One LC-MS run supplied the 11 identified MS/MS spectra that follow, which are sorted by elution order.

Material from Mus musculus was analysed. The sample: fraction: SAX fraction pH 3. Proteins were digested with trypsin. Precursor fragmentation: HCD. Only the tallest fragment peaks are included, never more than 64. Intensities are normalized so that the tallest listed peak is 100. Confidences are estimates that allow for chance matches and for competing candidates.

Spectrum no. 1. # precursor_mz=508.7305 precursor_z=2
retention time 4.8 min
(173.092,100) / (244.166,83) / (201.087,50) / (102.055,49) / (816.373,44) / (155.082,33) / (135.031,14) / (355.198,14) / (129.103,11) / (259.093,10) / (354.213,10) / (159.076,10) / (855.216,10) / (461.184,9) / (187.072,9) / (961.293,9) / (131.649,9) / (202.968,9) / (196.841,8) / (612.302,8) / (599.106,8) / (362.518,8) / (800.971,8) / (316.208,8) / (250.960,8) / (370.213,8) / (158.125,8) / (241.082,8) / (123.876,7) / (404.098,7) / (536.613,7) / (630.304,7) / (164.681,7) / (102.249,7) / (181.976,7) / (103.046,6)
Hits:
1. AEGEEEQPK | fairly high
Formula: C41H65N11O19; Theoretical neutral mass: 1015.4458 Da; Precursor error: +0.6 ppm; Share of listed intensity explained: 67%; Bonds covered: 3 of 8; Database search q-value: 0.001
Identified fragments:
(173.092,100) a2 / (244.166,83) y2 / (201.087,50) b2 / (102.055,49) imm E / (816.373,44) y7 / (155.082,33) ? / (135.031,14) ? / (355.198,14) y3-NH3 / (129.103,11) y1-H2O / (259.093,10) int(EE) / (354.213,10) y3-H2O / (159.076,10) int(EG-CO) / (855.216,10) ? / (461.184,9) ? / (187.072,9) int(EG) / (961.293,9) ? / (131.649,9) ? / (202.968,9) ? / (196.841,8) ? / (612.302,8) y5-H2O / (599.106,8) ? / (362.518,8) ? / (800.971,8) ? / (316.208,8) ? / (250.960,8) ? / (370.213,8) ? / (158.125,8) ? / (241.082,8) int(EE-H2O) / (123.876,7) ? / (404.098,7) ? / (536.613,7) ? / (630.304,7) y5 / (164.681,7) ? / (102.249,7) ? / (181.976,7) ? / (103.046,6) ?

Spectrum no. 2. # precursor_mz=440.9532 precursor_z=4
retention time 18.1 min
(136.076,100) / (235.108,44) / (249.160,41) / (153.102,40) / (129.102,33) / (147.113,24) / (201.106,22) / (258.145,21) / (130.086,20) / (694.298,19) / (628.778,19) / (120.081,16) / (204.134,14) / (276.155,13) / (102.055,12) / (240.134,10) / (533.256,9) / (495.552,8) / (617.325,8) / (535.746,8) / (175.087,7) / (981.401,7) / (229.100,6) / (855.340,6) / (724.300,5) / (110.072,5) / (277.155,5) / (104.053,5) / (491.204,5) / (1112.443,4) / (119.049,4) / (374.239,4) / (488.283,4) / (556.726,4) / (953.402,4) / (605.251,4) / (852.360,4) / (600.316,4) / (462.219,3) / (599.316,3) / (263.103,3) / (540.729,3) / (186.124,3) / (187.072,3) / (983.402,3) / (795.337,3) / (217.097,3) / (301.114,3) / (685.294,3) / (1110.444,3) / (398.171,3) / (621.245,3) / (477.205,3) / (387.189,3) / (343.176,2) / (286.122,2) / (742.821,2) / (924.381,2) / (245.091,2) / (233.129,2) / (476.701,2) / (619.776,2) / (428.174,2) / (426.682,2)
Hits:
1. IYPMGEHREDAGEEK | high
Formula: C74H113N21O27S; Theoretical neutral mass: 1759.7835 Da; Precursor error: +0.1 ppm; Share of listed intensity explained: 61%; Bonds covered: 8 of 14; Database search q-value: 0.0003
Identified fragments:
(136.076,100) imm Y / (235.108,44) ? / (249.160,41) a2 / (153.102,40) ? / (129.102,33) y1-H2O / (147.113,24) y1 / (201.106,22) int(PM-CO) / (258.145,21) y2-H2O / (130.086,20) y1-NH3 / (694.298,19) y12(2+) / (628.778,19) y11(2+) / (120.081,16) ? / (204.134,14) ? / (276.155,13) y2 / (102.055,12) imm E / (240.134,10) ? / (533.256,9) y5 / (495.552,8) y13(3+) / (617.325,8) ? / (535.746,8) y9(2+) / (175.087,7) ? / (981.401,7) ? / (229.100,6) int(PM) / (855.340,6) ? / (724.300,5) ? / (110.072,5) imm H / (277.155,5) b2 / (104.053,5) imm M / (491.204,5) ? / (1112.443,4) ? / (119.049,4) ? / (374.239,4) ? / (488.283,4) ? / (556.726,4) ? / (953.402,4) ? / (605.251,4) ? / (852.360,4) ? / (600.316,4) ? / (462.219,3) y4 / (599.316,3) ? / (263.103,3) ? / (540.729,3) ? / (186.124,3) ? / (187.072,3) int(GE) / (983.402,3) ? / (795.337,3) ? / (217.097,3) ? / (301.114,3) ? / (685.294,3) y12-H2O(2+) / (1110.444,3) ? / (398.171,3) ? / (621.245,3) ? / (477.205,3) ? / (387.189,3) y3-H2O / (343.176,2) ? / (286.122,2) int(PMG) / (742.821,2) y13(2+) / (924.381,2) ? / (245.091,2) ? / (233.129,2) ? / (476.701,2) ? / (619.776,2) y11-H2O(2+) / (428.174,2) ? / (426.682,2) ?

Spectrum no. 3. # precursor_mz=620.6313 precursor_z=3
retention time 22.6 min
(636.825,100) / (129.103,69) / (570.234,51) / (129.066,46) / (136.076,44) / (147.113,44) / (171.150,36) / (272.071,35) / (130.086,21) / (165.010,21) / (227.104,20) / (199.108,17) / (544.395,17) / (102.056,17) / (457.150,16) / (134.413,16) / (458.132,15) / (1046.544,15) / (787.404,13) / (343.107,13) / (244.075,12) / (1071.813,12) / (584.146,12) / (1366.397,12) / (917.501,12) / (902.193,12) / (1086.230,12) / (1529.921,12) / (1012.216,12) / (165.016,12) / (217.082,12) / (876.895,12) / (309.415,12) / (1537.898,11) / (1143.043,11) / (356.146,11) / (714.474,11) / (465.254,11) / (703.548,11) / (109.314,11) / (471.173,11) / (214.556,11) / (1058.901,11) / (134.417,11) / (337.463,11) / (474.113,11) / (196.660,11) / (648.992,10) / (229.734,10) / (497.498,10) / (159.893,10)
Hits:
1. QC[+57.0215]ADLPEEDEELRKK | fairly high
Formula: C76H126N22O30S; Theoretical neutral mass: 1858.8731 Da; Precursor error: -0.5 ppm; Share of listed intensity explained: 46%; Bonds covered: 5 of 14; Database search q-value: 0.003
Identified fragments:
(636.825,100) y10(2+) / (129.103,69) y1-H2O / (570.234,51) b5-H2O / (129.066,46) ? / (136.076,44) ? / (147.113,44) y1 / (171.150,36) ? / (272.071,35) b2-NH3 / (130.086,21) y1-NH3 / (165.010,21) ? / (227.104,20) ? / (199.108,17) ? / (544.395,17) y4 / (102.056,17) imm E / (457.150,16) b4-H2O / (134.413,16) ? / (458.132,15) b4-NH3 / (1046.544,15) y8 / (787.404,13) ? / (343.107,13) b3-NH3 / (244.075,12) ? / (1071.813,12) ? / (584.146,12) ? / (1366.397,12) ? / (917.501,12) y7 / (902.193,12) ? / (1086.230,12) ? / (1529.921,12) ? / (1012.216,12) ? / (165.016,12) ? / (217.082,12) ? / (876.895,12) ? / (309.415,12) ? / (1537.898,11) ? / (1143.043,11) ? / (356.146,11) int(PEE) / (714.474,11) ? / (465.254,11) ? / (703.548,11) ? / (109.314,11) ? / (471.173,11) int(PEED) / (214.556,11) ? / (1058.901,11) ? / (134.417,11) ? / (337.463,11) ? / (474.113,11) ? / (196.660,11) ? / (648.992,10) ? / (229.734,10) ? / (497.498,10) ? / (159.893,10) ?

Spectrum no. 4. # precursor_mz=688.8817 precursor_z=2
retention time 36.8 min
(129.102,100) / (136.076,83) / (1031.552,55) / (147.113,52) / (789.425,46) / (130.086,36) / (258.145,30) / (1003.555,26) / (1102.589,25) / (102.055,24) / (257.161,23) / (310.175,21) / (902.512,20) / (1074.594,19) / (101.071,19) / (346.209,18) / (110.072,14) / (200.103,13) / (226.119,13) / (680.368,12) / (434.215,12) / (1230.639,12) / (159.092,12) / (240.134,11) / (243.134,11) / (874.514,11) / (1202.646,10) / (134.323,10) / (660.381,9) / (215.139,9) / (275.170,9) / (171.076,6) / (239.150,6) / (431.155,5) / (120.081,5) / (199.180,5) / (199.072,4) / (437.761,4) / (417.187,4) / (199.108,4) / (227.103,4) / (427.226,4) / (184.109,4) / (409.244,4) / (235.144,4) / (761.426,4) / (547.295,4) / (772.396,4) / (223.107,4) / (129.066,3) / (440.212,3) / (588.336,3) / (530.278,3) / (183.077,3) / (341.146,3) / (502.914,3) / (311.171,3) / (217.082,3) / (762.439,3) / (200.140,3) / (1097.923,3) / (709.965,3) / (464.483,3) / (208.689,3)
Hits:
1. YNRLLELEAQK | high
Formula: C61H101N17O19; Theoretical neutral mass: 1375.7460 Da; Precursor error: +2.1 ppm; Share of listed intensity explained: 79%; Bonds covered: 8 of 10; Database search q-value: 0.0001
Identified fragments:
(129.102,100) y1-H2O / (136.076,83) imm Y / (1031.552,55) b8 / (147.113,52) y1 / (789.425,46) b6 / (130.086,36) y1-NH3 / (258.145,30) y2-NH3 / (1003.555,26) a8 / (1102.589,25) b9 / (102.055,24) imm E / (257.161,23) y2-H2O / (310.175,21) ? / (902.512,20) b7 / (1074.594,19) a9 / (101.071,19) imm Q / (346.209,18) y3 / (110.072,14) ? / (200.103,13) int(AQ) / (226.119,13) ? / (680.368,12) precursor-NH3(2+) / (434.215,12) b3 / (1230.639,12) b10 / (159.092,12) ? / (240.134,11) ? / (243.134,11) int(LE) / (874.514,11) a7 / (1202.646,10) a10 / (134.323,10) ? / (660.381,9) b5 / (215.139,9) int(LE-CO) / (275.170,9) y2 / (171.076,6) ? / (239.150,6) ? / (431.155,5) ? / (120.081,5) ? / (199.180,5) ? / (199.072,4) ? / (437.761,4) ? / (417.187,4) b3-NH3 / (199.108,4) ? / (227.103,4) ? / (427.226,4) ? / (184.109,4) ? / (409.244,4) ? / (235.144,4) ? / (761.426,4) a6 / (547.295,4) b4 / (772.396,4) b6-NH3 / (223.107,4) ? / (129.066,3) ? / (440.212,3) ? / (588.336,3) y5 / (530.278,3) b4-NH3 / (183.077,3) ? / (341.146,3) ? / (502.914,3) ? / (311.171,3) ? / (217.082,3) ? / (762.439,3) ? / (200.140,3) ? / (1097.923,3) ? / (709.965,3) ? / (464.483,3) ? / (208.689,3) ?

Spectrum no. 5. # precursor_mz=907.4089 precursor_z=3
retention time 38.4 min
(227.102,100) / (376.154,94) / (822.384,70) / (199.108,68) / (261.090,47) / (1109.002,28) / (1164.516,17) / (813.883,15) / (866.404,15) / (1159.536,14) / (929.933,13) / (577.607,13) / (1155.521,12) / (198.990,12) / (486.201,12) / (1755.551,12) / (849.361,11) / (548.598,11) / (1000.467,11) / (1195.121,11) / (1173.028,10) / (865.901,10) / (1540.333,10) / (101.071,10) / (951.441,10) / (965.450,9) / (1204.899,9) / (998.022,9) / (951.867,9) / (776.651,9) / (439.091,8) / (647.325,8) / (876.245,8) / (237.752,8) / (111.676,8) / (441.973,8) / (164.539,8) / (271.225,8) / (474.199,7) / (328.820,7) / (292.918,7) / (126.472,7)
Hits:
1. QRTNFHQRFESPDSQASAEQPEM | fairly high
Formula: C113H170N36O41S; Theoretical neutral mass: 2719.2045 Da; Precursor error: +0.1 ppm; Share of listed intensity explained: 68%; Bonds covered: 7 of 22; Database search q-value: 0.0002
Identified fragments:
(227.102,100) int(PE) / (376.154,94) y3 / (822.384,70) b13(2+) / (199.108,68) int(PE-CO) / (261.090,47) y2-H2O / (1109.002,28) b19(2+) / (1164.516,17) b20-NH3(2+) / (813.883,15) b13-NH3(2+) / (866.404,15) b14(2+) isotope / (1159.536,14) ? / (929.933,13) b15(2+) / (577.607,13) ? / (1155.521,12) ? / (198.990,12) ? / (486.201,12) y4-H2O / (1755.551,12) ? / (849.361,11) ? / (548.598,11) ? / (1000.467,11) ? / (1195.121,11) ? / (1173.028,10) b20(2+) / (865.901,10) b14(2+) / (1540.333,10) ? / (101.071,10) a1 / (951.441,10) ? / (965.450,9) b16(2+) / (1204.899,9) ? / (998.022,9) ? / (951.867,9) ? / (776.651,9) ? / (439.091,8) ? / (647.325,8) b5 / (876.245,8) ? / (237.752,8) ? / (111.676,8) ? / (441.973,8) ? / (164.539,8) ? / (271.225,8) ? / (474.199,7) ? / (328.820,7) ? / (292.918,7) ? / (126.472,7) ?

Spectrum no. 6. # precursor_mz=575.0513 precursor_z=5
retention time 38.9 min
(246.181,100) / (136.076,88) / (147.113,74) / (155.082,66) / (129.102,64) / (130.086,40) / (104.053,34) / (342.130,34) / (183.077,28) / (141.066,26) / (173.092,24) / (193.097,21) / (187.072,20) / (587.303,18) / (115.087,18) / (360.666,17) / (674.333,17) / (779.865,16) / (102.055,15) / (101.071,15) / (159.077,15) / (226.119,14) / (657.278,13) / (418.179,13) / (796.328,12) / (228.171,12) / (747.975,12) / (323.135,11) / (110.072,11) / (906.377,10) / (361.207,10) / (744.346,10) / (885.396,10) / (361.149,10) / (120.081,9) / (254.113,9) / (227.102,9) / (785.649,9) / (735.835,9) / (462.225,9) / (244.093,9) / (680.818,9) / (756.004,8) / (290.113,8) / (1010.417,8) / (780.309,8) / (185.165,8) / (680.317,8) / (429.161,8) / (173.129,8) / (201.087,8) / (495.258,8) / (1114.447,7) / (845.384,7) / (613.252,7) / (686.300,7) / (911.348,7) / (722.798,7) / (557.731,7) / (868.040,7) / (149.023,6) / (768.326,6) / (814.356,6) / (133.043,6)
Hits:
1. EAADGYQRC[+57.0215]MMAQYNRHDSPEDVK | fairly high
Formula: C117H179N37O42S3; Theoretical neutral mass: 2870.2170 Da; Precursor error: +1.1 ppm; Share of listed intensity explained: 64%; Bonds covered: 10 of 23; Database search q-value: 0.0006
Identified fragments:
(246.181,100) y2 / (136.076,88) imm Y / (147.113,74) y1 / (155.082,66) ? / (129.102,64) y1-H2O / (130.086,40) y1-NH3 / (104.053,34) imm M / (342.130,34) int(PED) / (183.077,28) b2-H2O / (141.066,26) ? / (173.092,24) a2 / (193.097,21) ? / (187.072,20) int(AD) / (587.303,18) y5 / (115.087,18) ? / (360.666,17) ? / (674.333,17) y6 / (779.865,16) y13(2+) / (102.055,15) a1 / (101.071,15) imm Q / (159.077,15) int(AD-CO) / (226.119,14) ? / (657.278,13) ? / (418.179,13) ? / (796.328,12) ? / (228.171,12) y2-H2O / (747.975,12) ? / (323.135,11) ? / (110.072,11) imm H / (906.377,10) ? / (361.207,10) y3 / (744.346,10) y12(2+) / (885.396,10) ? / (361.149,10) ? / (120.081,9) ? / (254.113,9) b3-H2O / (227.102,9) int(PE) / (785.649,9) ? / (735.835,9) y12-NH3(2+) / (462.225,9) ? / (244.093,9) int(ADG) / (680.818,9) y11(2+) isotope / (756.004,8) ? / (290.113,8) ? / (1010.417,8) ? / (780.309,8) ? / (185.165,8) ? / (680.317,8) y11(2+) / (429.161,8) int(DSPE) / (173.129,8) ? / (201.087,8) b2 / (495.258,8) ? / (1114.447,7) ? / (845.384,7) y14(2+) / (613.252,7) ? / (686.300,7) ? / (911.348,7) ? / (722.798,7) ? / (557.731,7) ? / (868.040,7) ? / (149.023,6) ? / (768.326,6) ? / (814.356,6) ? / (133.043,6) imm C(cam)

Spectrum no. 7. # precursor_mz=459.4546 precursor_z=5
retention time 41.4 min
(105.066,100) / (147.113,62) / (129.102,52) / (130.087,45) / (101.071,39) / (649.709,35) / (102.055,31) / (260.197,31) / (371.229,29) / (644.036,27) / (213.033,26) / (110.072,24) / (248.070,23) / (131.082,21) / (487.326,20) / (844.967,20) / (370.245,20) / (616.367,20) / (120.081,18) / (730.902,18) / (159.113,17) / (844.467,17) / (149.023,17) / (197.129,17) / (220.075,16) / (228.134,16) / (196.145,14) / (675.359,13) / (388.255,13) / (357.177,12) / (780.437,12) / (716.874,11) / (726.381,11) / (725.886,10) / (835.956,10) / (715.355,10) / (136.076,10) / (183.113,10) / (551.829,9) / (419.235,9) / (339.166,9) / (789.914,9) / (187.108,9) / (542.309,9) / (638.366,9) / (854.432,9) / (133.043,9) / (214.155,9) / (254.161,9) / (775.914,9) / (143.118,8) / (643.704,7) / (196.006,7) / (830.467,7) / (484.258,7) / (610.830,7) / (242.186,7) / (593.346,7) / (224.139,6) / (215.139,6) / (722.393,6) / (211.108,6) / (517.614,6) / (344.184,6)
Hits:
1. VSC[+57.0215]PRTLIVRHETQEVQIK | fairly high
Formula: C98H169N31O30S; Theoretical neutral mass: 2292.2372 Da; Precursor error: -0.3 ppm; Share of listed intensity explained: 45%; Bonds covered: 7 of 18; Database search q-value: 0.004
Identified fragments:
(105.066,100) ? / (147.113,62) y1 / (129.102,52) y1-H2O / (130.087,45) y1-NH3 / (101.071,39) imm Q / (649.709,35) y16(3+) / (102.055,31) imm E / (260.197,31) y2 / (371.229,29) y3-NH3 / (644.036,27) ? / (213.033,26) ? / (110.072,24) imm H / (248.070,23) ? / (131.082,21) ? / (487.326,20) y4 / (844.967,20) ? / (370.245,20) y3-H2O / (616.367,20) y5 / (120.081,18) ? / (730.902,18) ? / (159.113,17) a2 / (844.467,17) ? / (149.023,17) ? / (197.129,17) ? / (220.075,16) ? / (228.134,16) ? / (196.145,14) ? / (675.359,13) y11-NH3(2+) / (388.255,13) y3 / (357.177,12) int(QEV) / (780.437,12) ? / (716.874,11) ? / (726.381,11) ? / (725.886,10) ? / (835.956,10) ? / (715.355,10) ? / (136.076,10) ? / (183.113,10) ? / (551.829,9) ? / (419.235,9) ? / (339.166,9) int(QEV-H2O) / (789.914,9) ? / (187.108,9) b2 / (542.309,9) ? / (638.366,9) ? / (854.432,9) ? / (133.043,9) imm C(cam) / (214.155,9) ? / (254.161,9) ? / (775.914,9) ? / (143.118,8) ? / (643.704,7) ? / (196.006,7) ? / (830.467,7) ? / (484.258,7) ? / (610.830,7) ? / (242.186,7) y2-H2O / (593.346,7) ? / (224.139,6) ? / (215.139,6) ? / (722.393,6) ? / (211.108,6) ? / (517.614,6) ? / (344.184,6) ?

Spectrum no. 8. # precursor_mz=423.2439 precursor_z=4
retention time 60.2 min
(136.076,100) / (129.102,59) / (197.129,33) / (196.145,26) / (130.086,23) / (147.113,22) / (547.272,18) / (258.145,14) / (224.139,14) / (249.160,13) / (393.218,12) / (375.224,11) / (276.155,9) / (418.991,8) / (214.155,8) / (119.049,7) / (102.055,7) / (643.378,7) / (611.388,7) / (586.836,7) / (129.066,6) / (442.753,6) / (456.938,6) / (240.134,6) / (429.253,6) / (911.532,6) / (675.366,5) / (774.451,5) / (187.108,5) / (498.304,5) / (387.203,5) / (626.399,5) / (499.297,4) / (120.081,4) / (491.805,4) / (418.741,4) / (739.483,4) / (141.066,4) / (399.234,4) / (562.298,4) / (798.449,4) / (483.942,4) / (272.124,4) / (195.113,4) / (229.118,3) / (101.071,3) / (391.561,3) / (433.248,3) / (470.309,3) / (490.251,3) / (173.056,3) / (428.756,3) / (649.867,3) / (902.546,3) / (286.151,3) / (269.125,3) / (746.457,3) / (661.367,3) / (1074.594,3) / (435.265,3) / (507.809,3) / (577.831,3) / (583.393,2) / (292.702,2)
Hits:
1. QLYLERVLKGDVEK | high
Formula: C76H128N20O23; Theoretical neutral mass: 1688.9461 Da; Precursor error: +0.2 ppm; Share of listed intensity explained: 67%; Bonds covered: 8 of 13; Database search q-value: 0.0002
Identified fragments:
(136.076,100) imm Y / (129.102,59) y1-H2O / (197.129,33) ? / (196.145,26) ? / (130.086,23) y1-NH3 / (147.113,22) y1 / (547.272,18) y5 / (258.145,14) y2-H2O / (224.139,14) b2-H2O / (249.160,13) ? / (393.218,12) b6-H2O(2+) / (375.224,11) y3 / (276.155,9) y2 / (418.991,8) precursor-NH3(4+) / (214.155,8) a2 / (119.049,7) ? / (102.055,7) imm E / (643.378,7) y11(2+) / (611.388,7) ? / (586.836,7) y10(2+) / (129.066,6) ? / (442.753,6) b7-H2O(2+) / (456.938,6) ? / (240.134,6) ? / (429.253,6) y11(3+) / (911.532,6) ? / (675.366,5) y6 / (774.451,5) ? / (187.108,5) ? / (498.304,5) int(LERV) / (387.203,5) b3-H2O / (626.399,5) ? / (499.297,4) b8-H2O(2+) / (120.081,4) ? / (491.805,4) ? / (418.741,4) precursor-H2O(4+) / (739.483,4) ? / (141.066,4) ? / (399.234,4) int(LER) / (562.298,4) int(YLER) / (798.449,4) ? / (483.942,4) ? / (272.124,4) int(GDV) / (195.113,4) ? / (229.118,3) int(VE) / (101.071,3) a1 / (391.561,3) y10(3+) / (433.248,3) ? / (470.309,3) ? / (490.251,3) y4 / (173.056,3) int(GD) / (428.756,3) ? / (649.867,3) ? / (902.546,3) ? / (286.151,3) int(ER) / (269.125,3) ? / (746.457,3) ? / (661.367,3) ? / (1074.594,3) ? / (435.265,3) ? / (507.809,3) ? / (577.831,3) y10-H2O(2+) / (583.393,2) ? / (292.702,2) ?

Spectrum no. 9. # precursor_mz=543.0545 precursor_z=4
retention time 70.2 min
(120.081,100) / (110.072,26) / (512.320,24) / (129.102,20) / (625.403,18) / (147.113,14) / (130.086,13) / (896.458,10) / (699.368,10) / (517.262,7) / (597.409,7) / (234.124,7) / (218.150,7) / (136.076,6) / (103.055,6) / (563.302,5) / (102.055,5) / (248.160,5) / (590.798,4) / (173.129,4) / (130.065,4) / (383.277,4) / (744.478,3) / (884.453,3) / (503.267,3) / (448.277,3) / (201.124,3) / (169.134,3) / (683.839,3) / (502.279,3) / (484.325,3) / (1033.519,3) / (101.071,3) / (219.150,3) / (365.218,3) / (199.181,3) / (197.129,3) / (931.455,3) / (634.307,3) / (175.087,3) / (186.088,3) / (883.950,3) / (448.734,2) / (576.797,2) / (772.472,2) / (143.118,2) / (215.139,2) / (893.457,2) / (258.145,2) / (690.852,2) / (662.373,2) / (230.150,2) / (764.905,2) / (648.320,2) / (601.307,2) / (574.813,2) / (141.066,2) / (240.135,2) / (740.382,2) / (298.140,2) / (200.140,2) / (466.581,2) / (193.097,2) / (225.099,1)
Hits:
1. RLLELFPVNRQSVDHFAK | high
Formula: C99H157N29O26; Theoretical neutral mass: 2168.1855 Da; Precursor error: +1.6 ppm; Share of listed intensity explained: 69%; Bonds covered: 9 of 17; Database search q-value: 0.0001
Identified fragments:
(120.081,100) imm F / (110.072,26) imm H / (512.320,24) b4 / (129.102,20) y1-H2O / (625.403,18) b5 / (147.113,14) y1 / (130.086,13) y1-NH3 / (896.458,10) ? / (699.368,10) y12(2+) / (517.262,7) ? / (597.409,7) a5 / (234.124,7) ? / (218.150,7) y2 / (136.076,6) ? / (103.055,6) ? / (563.302,5) ? / (102.055,5) imm E / (248.160,5) ? / (590.798,4) ? / (173.129,4) ? / (130.065,4) ? / (383.277,4) b3 / (744.478,3) a6 / (884.453,3) ? / (503.267,3) ? / (448.277,3) ? / (201.124,3) y2-NH3 / (169.134,3) int(PV-CO) / (683.839,3) ? / (502.279,3) y4 / (484.325,3) a4 / (1033.519,3) ? / (101.071,3) imm Q / (219.150,3) ? / (365.218,3) y3 / (199.181,3) ? / (197.129,3) int(PV) / (931.455,3) ? / (634.307,3) ? / (175.087,3) ? / (186.088,3) ? / (883.950,3) ? / (448.734,2) ? / (576.797,2) ? / (772.472,2) b6 / (143.118,2) ? / (215.139,2) ? / (893.457,2) ? / (258.145,2) ? / (690.852,2) y12-NH3(2+) / (662.373,2) ? / (230.150,2) ? / (764.905,2) ? / (648.320,2) ? / (601.307,2) y10(2+) / (574.813,2) ? / (141.066,2) ? / (240.135,2) ? / (740.382,2) ? / (298.140,2) ? / (200.140,2) y2-H2O / (466.581,2) y12(3+) / (193.097,2) ? / (225.099,1) ?

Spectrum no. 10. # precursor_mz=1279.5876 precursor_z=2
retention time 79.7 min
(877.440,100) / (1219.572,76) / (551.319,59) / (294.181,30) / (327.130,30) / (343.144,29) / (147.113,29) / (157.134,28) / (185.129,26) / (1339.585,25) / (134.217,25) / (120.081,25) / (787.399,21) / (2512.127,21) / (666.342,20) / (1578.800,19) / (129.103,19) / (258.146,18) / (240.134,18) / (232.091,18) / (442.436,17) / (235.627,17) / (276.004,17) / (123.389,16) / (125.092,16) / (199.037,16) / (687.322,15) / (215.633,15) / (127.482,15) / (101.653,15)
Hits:
1. ALENDADC[+57.0215]SHLLPMNPNDGSLFK | fairly high
Formula: C108H168N30O38S2; Theoretical neutral mass: 2557.1577 Da; Precursor error: +1.1 ppm; Share of listed intensity explained: 67%; Bonds covered: 7 of 22; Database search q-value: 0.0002
Identified fragments:
(877.440,100) y8 / (1219.572,76) y11 / (551.319,59) y5 / (294.181,30) y2 / (327.130,30) int(PND) / (343.144,29) int(PMN) / (147.113,29) y1 / (157.134,28) a2 / (185.129,26) b2 / (1339.585,25) b12 / (134.217,25) ? / (120.081,25) imm F / (787.399,21) ? / (2512.127,21) ? / (666.342,20) y6 / (1578.800,19) ? / (129.103,19) y1-H2O / (258.146,18) int(GSL) / (240.134,18) int(GSL-H2O) / (232.091,18) ? / (442.436,17) ? / (235.627,17) ? / (276.004,17) ? / (123.389,16) ? / (125.092,16) ? / (199.037,16) ? / (687.322,15) ? / (215.633,15) ? / (127.482,15) ? / (101.653,15) ?

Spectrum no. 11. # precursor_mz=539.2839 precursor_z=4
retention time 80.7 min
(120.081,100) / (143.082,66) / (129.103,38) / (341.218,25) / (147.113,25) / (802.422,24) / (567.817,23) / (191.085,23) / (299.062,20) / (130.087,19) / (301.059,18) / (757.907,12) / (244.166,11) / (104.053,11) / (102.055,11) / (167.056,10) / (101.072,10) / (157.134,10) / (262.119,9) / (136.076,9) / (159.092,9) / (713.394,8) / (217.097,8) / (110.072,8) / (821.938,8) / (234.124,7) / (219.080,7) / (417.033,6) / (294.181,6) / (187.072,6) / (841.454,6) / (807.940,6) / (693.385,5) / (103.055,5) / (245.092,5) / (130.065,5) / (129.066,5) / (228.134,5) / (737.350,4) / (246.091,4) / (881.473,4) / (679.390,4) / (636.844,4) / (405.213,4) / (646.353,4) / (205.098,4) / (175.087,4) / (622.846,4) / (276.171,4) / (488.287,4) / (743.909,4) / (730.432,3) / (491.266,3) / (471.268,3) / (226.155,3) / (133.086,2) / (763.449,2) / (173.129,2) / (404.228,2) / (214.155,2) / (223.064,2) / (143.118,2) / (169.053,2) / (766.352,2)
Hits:
1. SMGAVVRGFDTRAAALEQFK | fairly high
Formula: C94H152N28O28S; Theoretical neutral mass: 2153.1052 Da; Precursor error: +0.6 ppm; Share of listed intensity explained: 47%; Bonds covered: 5 of 19; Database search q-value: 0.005
Identified fragments:
(120.081,100) imm F / (143.082,66) ? / (129.103,38) y1-H2O / (341.218,25) ? / (147.113,25) y1 / (802.422,24) b16(2+) / (567.817,23) y10(2+) / (191.085,23) a2 / (299.062,20) ? / (130.087,19) y1-NH3 / (301.059,18) ? / (757.907,12) ? / (244.166,11) ? / (104.053,11) imm M / (102.055,11) imm E / (167.056,10) ? / (101.072,10) imm Q / (157.134,10) ? / (262.119,9) ? / (136.076,9) ? / (159.092,9) ? / (713.394,8) ? / (217.097,8) ? / (110.072,8) ? / (821.938,8) ? / (234.124,7) ? / (219.080,7) b2 / (417.033,6) ? / (294.181,6) y2 / (187.072,6) ? / (841.454,6) ? / (807.940,6) ? / (693.385,5) ? / (103.055,5) ? / (245.092,5) ? / (130.065,5) ? / (129.066,5) ? / (228.134,5) int(GAV) / (737.350,4) ? / (246.091,4) ? / (881.473,4) ? / (679.390,4) ? / (636.844,4) ? / (405.213,4) y3-NH3 / (646.353,4) y5-H2O / (205.098,4) ? / (175.087,4) ? / (622.846,4) ? / (276.171,4) y2-H2O / (488.287,4) ? / (743.909,4) ? / (730.432,3) ? / (491.266,3) ? / (471.268,3) ? / (226.155,3) ? / (133.086,2) ? / (763.449,2) ? / (173.129,2) ? / (404.228,2) y3-H2O / (214.155,2) ? / (223.064,2) ? / (143.118,2) ? / (169.053,2) ? / (766.352,2) ?